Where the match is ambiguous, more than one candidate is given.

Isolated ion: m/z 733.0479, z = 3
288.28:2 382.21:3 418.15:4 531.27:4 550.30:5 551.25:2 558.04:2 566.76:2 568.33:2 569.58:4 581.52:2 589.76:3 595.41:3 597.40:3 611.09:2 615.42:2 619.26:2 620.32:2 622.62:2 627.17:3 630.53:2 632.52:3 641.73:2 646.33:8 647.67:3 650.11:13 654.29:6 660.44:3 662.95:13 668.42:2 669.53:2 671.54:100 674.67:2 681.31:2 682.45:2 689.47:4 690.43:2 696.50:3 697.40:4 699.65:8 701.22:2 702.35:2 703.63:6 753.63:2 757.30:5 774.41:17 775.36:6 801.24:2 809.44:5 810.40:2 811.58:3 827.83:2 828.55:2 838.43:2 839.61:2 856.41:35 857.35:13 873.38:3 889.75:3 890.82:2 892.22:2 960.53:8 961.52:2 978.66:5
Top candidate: LQEEWAVPLK[Carbamyl]SVQDINER
Estimated probability: 90%
Close rivals: none found
Monoisotopic mass: 2196.1175 Da
Mass error: +2.0 ppm
Cleavages seen: 8 of 17
Precursor neutral mass: 2196.122 Da
Peak assignments:
  418.15 y3
  531.27 y4
  646.33 y5
  662.95 b11^2
  671.54 y11^2
  774.41 y6
  775.36 y6 iso1
  856.41 b7
  857.35 b7 iso1
  873.38 y7
  960.53 y8
  961.52 y8 iso1
  978.66 y16^2

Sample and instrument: Species in the dataset: Triticum aestivum and [Pennisetum] glaucum subsp. monodii. Conditions of this sample: extract: total protein, SDS-PAGE pre-fractionated, in-gel tryptic digest. The proteins had been digested by trypsin. Spectra were acquired by CID fragmentation; the instrument was LTQ Orbitrap Elite. Fragment tolerance: 0.5 m/z.